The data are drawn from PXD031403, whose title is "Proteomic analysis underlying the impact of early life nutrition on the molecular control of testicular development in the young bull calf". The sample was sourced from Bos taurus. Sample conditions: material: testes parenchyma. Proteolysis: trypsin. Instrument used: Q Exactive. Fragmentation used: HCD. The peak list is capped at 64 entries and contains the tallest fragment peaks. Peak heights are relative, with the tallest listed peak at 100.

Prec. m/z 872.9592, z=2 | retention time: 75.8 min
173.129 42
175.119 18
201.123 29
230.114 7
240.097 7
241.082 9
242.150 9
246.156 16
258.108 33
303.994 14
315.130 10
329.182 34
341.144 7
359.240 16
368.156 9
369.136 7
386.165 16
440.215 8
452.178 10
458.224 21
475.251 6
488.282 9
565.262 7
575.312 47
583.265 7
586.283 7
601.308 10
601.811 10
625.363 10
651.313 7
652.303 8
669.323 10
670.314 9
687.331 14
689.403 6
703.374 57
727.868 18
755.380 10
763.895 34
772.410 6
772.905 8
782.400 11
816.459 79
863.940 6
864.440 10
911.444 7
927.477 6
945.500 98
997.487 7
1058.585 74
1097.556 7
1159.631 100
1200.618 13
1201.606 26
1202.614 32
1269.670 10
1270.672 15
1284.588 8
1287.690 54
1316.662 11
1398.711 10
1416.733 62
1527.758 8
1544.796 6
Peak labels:
175.119  y1
246.156  y2
359.240  y3
488.282  y4
575.312  y5
703.374  y6
816.459  y7
945.500  y8
1058.585  y9
1159.631  y10
1287.690  y11
1416.733  y12
1544.796  y13
772.905  y13++
201.123  b2
329.182  b3
458.224  b4
586.283  b5
687.331  b6
1269.670  y11-H2O
1270.672  y11-NH3
1398.711  y12-H2O
1527.758  y13-NH3
763.895  y13-H2O++
440.215  b4-H2O
669.323  b6-H2O
782.400  b7-H2O
911.444  b8-H2O
173.129  a2
864.440  parent-NH3++
230.114  int. QT
240.097  int. QE-H2O
242.150  int. LQ
258.108  int. QE
368.156  int. QEQ-H2O
386.165  int. QEQ
Candidates, best first:
- SLQEQTLELQSELAR 0.99
Modified residues: none | Explained intensity: 78% | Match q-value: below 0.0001 | Source protein: Nucleoprotein TPR (TPR, A0AAA9T4R9) | Measured neutral mass: 1743.904 Da | Residues whose order the peaks leave open: S1-L2